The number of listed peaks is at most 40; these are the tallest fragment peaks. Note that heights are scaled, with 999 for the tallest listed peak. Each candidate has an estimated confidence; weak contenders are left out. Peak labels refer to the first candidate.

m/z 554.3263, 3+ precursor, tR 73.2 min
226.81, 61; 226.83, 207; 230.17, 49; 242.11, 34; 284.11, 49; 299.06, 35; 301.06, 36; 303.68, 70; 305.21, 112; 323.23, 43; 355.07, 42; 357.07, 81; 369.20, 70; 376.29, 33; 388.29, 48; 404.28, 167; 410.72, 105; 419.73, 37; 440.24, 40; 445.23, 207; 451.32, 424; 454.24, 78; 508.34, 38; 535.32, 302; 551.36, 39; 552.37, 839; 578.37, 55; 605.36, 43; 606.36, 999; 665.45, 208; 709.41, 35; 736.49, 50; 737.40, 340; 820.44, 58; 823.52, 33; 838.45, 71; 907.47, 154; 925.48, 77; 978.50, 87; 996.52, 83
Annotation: 451.32 [y(1)]; 552.37 [y(2)]; 665.45 [y(3)]; 736.49 [y(4)]; 823.52 [y(5)]; 404.28 [b(1)]; 535.32 [b(2)]; 606.36 [b(3)]; 737.40 [b(4)]; 838.45 [b(5)]; 925.48 [b(6)]; 996.52 [b(7)]; 820.44 [b(5)-H2O]; 907.47 [b(6)-H2O]; 978.50 [b(7)-H2O]; 376.29 [a(1)]; 578.37 [a(3)]; 709.41 [a(4)]; 305.21 [intact tag]
Matches:
- [+304.2071]-VMAMTSAITK[+304.2071] - 0.99
Molecular formula: C60[13C]14H131N13[15N]4O20S2; Calculated monoisotopic mass: 1659.9549 Da; Cleavages seen: 9 of 9; Protein match: Calcineurin-like phosphoesterase domain-containing protein (Bd0054, Q6MRM2); Measured neutral mass: 1659.957 Da; Residues the ladder does not order: none

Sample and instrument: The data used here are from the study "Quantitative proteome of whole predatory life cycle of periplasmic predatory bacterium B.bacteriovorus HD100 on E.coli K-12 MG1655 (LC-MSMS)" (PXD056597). The sample is from Bdellovibrio bacteriovorus HD100. Cleavage enzyme: trypsin. MS/MS acquired on Orbitrap Fusion Lumos.